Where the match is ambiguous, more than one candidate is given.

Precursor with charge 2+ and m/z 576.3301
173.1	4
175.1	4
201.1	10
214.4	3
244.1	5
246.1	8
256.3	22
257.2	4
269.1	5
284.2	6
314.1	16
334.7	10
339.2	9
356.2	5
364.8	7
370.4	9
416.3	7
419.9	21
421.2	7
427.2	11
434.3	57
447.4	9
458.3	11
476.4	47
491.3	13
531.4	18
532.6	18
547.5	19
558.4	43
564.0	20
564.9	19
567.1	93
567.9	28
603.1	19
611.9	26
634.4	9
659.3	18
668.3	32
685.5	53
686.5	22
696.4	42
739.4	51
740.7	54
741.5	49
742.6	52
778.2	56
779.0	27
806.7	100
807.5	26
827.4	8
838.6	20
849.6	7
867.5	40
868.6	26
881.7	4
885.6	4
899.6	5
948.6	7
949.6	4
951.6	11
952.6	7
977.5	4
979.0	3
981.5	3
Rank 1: SILVAHDLQR
Confidence: 99%
Other contenders: n/a
Mods: none
Precursor mass error: -0.2 ppm
Explained intensity: 27%
Backbone bonds with an ion: 8 of 9
Observed mass: 1150.646 Da
Peptide ends: one end was not made by the enzyme
Order not fixed by the main ion series: S1-I2
Peak labels: 175.1 y1 +R; 416.3 y3 +LQ; 531.4 y4 +D; 668.3 y5 +H; 334.7 y5(2+); 739.4 y6 +A; 370.4 y6(2+); 838.6 y7 +V; 419.9 y7(2+); 951.6 y8 +L; 476.4 y8(2+); 201.1 b2 +SI; 314.1 b3 +L; 849.6 b8; 977.5 b9 +Q; 173.1 a2; 567.1 precursor-18(2+); 952.6 y8 13C

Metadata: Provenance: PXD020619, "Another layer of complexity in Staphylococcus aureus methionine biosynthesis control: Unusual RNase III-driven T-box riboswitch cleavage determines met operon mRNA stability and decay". Sample species: Staphylococcus aureus subsp. aureus str. Newman. Sample details: strain: Newman; material: cells; medium: chemically defined medium without methionine; treatment: methionine addition after methionine deprivation; dose: 10 mM methionine. Protease: trypsin. Fragment tolerance: 0.5 m/z.